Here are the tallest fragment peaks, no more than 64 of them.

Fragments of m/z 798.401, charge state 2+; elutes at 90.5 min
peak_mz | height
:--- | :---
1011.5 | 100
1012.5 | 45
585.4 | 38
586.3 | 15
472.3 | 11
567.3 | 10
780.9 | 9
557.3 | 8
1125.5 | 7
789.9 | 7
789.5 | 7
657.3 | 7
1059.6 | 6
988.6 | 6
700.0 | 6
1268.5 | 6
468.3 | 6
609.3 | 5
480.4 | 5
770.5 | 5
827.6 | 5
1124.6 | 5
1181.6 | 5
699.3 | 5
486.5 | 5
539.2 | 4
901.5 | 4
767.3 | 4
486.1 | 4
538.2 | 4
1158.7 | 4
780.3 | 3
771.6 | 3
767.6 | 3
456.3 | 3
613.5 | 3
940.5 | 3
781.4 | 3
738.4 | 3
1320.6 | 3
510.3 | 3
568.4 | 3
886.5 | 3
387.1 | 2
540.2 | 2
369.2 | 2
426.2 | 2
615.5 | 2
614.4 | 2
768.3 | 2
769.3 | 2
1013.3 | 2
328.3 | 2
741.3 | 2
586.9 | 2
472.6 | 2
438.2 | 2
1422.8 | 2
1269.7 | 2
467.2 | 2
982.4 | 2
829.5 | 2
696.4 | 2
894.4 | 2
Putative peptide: VVESGLPFGTEGFTR
Confidence: 99%
Modifications: none; Chemical formula: C72H110N18O23; From protein: SAM-dependent MTase RsmB/NOP-type domain-containing protein (AB1Y20_020699, A0AB34JXY7); Protein's organism: Prymnesium parvum
Fragment assignments:
328.3  b3
472.3  b5
480.4  y4
557.3  a6
567.3  b6-H2O
568.4  b6-H2O iso1
585.4  b6
586.3  b6 iso1
609.3  y5
699.3  y13++
789.5  parent-H2O++
829.5  b8
886.5  b9
1011.5  y9
1012.5  y9 iso1
1124.6  y10
1181.6  y11
1320.6  b13

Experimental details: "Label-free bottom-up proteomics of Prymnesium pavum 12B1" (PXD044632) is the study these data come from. The biological source of the sample is Prymnesium parvum. Experimental condition: strain: 12B1; material: lyophilized cell pellet; extract: tryptic peptides (urea/SDS lysate). enzyme=trypsin. For these measurements the instrument was Orbitrap Fusion and fragmentation was done by CID. Fragment tolerance: 0.5 m/z.